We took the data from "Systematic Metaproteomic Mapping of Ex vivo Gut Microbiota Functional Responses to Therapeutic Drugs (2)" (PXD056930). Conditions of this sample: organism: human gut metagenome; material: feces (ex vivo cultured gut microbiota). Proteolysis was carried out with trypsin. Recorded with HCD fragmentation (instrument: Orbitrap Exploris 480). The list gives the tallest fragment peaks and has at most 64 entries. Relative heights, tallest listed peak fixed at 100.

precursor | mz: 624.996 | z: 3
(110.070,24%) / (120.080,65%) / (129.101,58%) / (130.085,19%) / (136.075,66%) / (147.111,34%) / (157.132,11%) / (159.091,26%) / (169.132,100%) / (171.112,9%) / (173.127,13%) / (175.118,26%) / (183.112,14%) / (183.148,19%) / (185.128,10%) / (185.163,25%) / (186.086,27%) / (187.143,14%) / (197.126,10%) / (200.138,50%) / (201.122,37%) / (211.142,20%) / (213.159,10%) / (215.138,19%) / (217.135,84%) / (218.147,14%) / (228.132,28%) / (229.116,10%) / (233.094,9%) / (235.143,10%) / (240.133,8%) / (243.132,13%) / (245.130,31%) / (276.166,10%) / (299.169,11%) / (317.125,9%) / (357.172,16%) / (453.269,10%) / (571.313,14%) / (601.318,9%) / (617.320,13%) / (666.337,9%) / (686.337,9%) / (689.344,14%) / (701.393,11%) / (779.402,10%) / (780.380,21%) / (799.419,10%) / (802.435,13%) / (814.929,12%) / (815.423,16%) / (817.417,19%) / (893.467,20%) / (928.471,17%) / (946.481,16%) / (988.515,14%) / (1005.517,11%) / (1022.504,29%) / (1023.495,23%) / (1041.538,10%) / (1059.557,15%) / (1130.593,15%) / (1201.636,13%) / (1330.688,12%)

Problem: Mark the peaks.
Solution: 147.111 [y1 +K], 218.147 [y2 +A], 689.344 [y7], 946.481 [y9 +EK], 1059.557 [y10 +L], 1130.593 [y11 +A], 1201.636 [y12 +A], 601.318 [y12^2], 1330.688 [y13 +E], 779.402 [y15^2 +NI], 814.929 [y16^2 +A], 245.130 [b2 +LM], 129.101 [y1-H2O], 130.085 [y1-NH3], 200.138 [y2-H2O], 201.122 [y2-NH3], 799.419 [y8-H2O], 928.471 [y9-H2O], 1041.538 [y10-H2O], 217.135 [a2], 299.169 [ANI internal], 317.125 [MAN internal], 357.172 [NIE internal], 815.423 [y16^2 isotope]

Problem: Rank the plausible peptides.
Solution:
* LMANIEAALEKGDVEAAK (very high)

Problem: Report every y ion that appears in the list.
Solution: y1, y2, y7, y9, y10, y11, y12, y13, y15 and y16.

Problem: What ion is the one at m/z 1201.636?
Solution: m/z 1201.636, ion y12, the last 12 residues (AALEKGDVEAAK), charge 1+.

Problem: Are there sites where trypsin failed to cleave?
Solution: The missed-cleavage count is 1, with no cut after K11.